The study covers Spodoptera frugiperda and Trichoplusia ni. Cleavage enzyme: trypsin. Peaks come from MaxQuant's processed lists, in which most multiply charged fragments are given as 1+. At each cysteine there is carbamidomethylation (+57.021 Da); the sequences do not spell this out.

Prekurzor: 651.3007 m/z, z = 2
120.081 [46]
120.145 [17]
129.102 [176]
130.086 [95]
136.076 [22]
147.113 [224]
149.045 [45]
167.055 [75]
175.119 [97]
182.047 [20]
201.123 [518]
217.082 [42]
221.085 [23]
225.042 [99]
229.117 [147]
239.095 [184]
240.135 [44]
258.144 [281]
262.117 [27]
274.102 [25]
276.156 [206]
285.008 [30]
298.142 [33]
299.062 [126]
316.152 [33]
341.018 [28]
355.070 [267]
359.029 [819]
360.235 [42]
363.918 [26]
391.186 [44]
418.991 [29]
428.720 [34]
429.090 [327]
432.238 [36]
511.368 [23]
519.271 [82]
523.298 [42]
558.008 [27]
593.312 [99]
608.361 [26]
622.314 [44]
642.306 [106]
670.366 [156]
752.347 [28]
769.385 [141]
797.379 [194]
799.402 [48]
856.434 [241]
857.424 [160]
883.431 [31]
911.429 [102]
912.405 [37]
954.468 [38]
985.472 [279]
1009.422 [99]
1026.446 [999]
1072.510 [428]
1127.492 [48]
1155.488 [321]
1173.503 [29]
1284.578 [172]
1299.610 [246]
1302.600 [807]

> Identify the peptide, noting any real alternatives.
RFQSMFNDEK, 0.99

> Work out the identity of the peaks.
ion	m/z
F immonium	120.081
y1-H2O	129.102
y1-NH3	130.086
y1	147.113
y2-H2O	258.144
y2	276.156
y3	391.186
b3	432.238
b4	519.271
p-H2O 2+	642.306
a6	769.385
b6	797.379
a7	883.431
b7	911.429
b8-NH3	1009.422
b8	1026.446
y9-H2O	1127.492
b9	1155.488

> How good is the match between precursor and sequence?
m/z (calc) = 651.3008; error = -0.1 ppm.

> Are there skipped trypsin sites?
1 in total, after R1.

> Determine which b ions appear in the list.
b3, b4, b6, b7, b8 and b9.